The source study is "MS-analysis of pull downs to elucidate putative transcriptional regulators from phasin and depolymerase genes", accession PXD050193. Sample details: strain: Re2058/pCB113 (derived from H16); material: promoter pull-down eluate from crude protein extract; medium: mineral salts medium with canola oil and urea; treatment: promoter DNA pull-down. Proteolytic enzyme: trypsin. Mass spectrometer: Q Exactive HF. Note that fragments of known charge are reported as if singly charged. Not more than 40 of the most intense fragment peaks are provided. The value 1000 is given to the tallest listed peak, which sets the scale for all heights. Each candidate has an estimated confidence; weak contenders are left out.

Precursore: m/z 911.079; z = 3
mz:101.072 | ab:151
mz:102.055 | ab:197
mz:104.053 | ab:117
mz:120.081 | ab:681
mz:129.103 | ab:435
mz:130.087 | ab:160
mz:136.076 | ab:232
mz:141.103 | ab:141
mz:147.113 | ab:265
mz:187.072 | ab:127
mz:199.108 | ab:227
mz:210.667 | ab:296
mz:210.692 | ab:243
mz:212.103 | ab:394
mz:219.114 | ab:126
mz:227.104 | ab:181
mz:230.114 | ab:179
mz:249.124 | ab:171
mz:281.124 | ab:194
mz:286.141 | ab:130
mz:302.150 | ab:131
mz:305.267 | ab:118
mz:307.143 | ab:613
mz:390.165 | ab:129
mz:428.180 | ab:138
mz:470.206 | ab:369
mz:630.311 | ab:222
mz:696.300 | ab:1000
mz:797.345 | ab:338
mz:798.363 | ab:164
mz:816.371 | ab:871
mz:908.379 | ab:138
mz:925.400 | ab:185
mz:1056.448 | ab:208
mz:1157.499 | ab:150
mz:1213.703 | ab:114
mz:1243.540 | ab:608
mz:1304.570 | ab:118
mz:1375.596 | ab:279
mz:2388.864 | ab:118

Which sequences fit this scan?
* KTDGEVADPNSEIAFTMQTPEYC[Carbamidomethyl]K, probability 99%

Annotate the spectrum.
696.300 -> y5; 816.371 -> b8; 120.081 -> immonium F; 307.143 -> y2; 1243.540 -> b12; 129.103 -> y1-H2O; 212.103 -> PN internal; 470.206 -> y3; 797.345 -> y6; 1375.596 -> y11; 147.113 -> y1; 136.076 -> immonium Y; 199.108 -> TP internal; 630.311 -> b6; 1056.448 -> y8; 102.055 -> immonium E; 925.400 -> y7; 227.104 -> PE internal; 230.114 -> QT internal; 249.124 -> FT internal; 798.363 -> b8-H2O; 130.087 -> y1-NH3; 101.072 -> immonium Q; 1157.499 -> y9; 908.379 -> y7-NH3; 286.141 -> GEV internal; 390.165 -> PEY internal; 187.072 -> GE internal; 219.114 -> AF internal; 1304.570 -> y10; 104.053 -> immonium M